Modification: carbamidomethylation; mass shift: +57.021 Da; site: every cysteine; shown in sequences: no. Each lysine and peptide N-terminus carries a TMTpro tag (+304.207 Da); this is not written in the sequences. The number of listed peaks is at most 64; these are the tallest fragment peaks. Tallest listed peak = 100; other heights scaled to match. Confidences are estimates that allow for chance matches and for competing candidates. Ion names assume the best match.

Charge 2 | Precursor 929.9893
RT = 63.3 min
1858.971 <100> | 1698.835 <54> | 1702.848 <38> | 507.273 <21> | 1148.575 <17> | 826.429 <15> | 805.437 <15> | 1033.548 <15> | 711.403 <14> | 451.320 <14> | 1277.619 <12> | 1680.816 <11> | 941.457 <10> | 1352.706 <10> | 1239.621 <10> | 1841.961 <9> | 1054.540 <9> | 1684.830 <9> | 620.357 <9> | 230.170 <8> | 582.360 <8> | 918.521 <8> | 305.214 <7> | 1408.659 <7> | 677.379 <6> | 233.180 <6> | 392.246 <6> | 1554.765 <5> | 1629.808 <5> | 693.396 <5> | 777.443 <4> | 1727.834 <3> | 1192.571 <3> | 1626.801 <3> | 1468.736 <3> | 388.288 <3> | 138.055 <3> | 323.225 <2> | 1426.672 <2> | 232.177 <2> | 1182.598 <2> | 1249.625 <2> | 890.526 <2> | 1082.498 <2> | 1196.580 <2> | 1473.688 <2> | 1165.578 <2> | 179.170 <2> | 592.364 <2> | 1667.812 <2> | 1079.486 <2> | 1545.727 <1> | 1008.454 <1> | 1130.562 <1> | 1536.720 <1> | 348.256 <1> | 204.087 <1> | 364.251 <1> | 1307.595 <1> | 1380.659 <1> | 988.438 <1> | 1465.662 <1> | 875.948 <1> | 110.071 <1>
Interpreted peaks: 305.214 (cleaved tag) | 364.251 (a1) | 392.246 (b1) | 451.320 (y1) | 507.273 (b2) | 582.360 (y2) | 592.364 (a3) | 620.357 (b3) | 677.379 (b4) | 693.396 (y3-H2O) | 711.403 (y3) | 777.443 (a5) | 805.437 (b5) | 826.429 (y4) | 890.526 (a6) | 918.521 (b6) | 941.457 (y5) | 1033.548 (b7) | 1054.540 (y6) | 1130.562 (b8-H2O) | 1148.575 (b8) | 1165.578 (y7-NH3) | 1182.598 (y7) | 1239.621 (y8) | 1249.625 (a9) | 1277.619 (b9) | 1352.706 (y9) | 1380.659 (a10) | 1408.659 (b10) | 1858.971 (prec)
Candidate sequences:
1) SDLGQLDDEMK (prob. 99%)
Mods: only the fixed ones; Elemental formula: C66[13C]14H133N15[15N]4O28S; Precursor mass error: +0.1 ppm; Matched intensity: 64%; Bond coverage: 10 of 10; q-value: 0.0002; From protein: Microtubule-actin cross-linking factor 1 (Macf1, D3ZHV2); Taxon: Rattus norvegicus

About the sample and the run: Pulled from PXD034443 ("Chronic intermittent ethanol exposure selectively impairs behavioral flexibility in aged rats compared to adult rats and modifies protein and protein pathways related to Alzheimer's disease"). Source species: Rattus norvegicus. The sample: material: hippocampus; time: aged (70 weeks old at start); tmt mix: ethanol gavage and water gavage rats; fraction: 14. The digest was prepared with trypsin. Instrument = Q Exactive HF.